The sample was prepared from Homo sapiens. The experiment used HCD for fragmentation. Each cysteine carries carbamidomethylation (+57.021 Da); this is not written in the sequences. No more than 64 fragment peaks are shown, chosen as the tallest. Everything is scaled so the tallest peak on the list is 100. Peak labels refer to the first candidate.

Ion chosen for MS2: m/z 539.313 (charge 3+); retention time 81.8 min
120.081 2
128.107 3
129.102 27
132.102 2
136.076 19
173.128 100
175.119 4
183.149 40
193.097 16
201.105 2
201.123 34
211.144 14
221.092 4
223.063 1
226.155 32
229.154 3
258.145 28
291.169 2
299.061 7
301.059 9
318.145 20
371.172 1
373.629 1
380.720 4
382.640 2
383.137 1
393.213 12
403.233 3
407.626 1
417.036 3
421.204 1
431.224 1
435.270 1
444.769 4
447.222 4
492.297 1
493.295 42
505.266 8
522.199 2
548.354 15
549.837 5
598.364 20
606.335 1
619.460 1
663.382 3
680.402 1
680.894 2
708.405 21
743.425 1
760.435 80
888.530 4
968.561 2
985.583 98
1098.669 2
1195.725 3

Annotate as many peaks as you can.
175.119 y1 +R, 435.270 y3 +IF, 548.354 y4 +L, 663.382 y5 +D, 760.435 y6 +P, 380.720 y6++, 888.530 y7 +K, 444.769 y7++, 985.583 y8 +P, 493.295 y8++, 1098.669 y9 +I, 549.837 y9++, 1195.725 y10 +P, 598.364 y10++, 708.405 y12++ +GY, 201.123 b2 +SL, 258.145 b3 +G, 421.204 b4 +Y, 968.561 y8-NH3, 173.128 a2, 393.213 a4, 183.149 internal-PI-CO, 193.097 internal-GY-CO, 211.144 internal-PI, 221.092 internal-GY, 226.155 internal-PK, 318.145 internal-GYP, 120.081 immonium F, 136.076 immonium Y

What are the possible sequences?
SLGYPIPKPDLIFR
Match confidence: 99%
Runners-up: none

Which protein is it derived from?
Zinc finger protein 316 (ZNF316, A6NFI3), residues 196 to 209.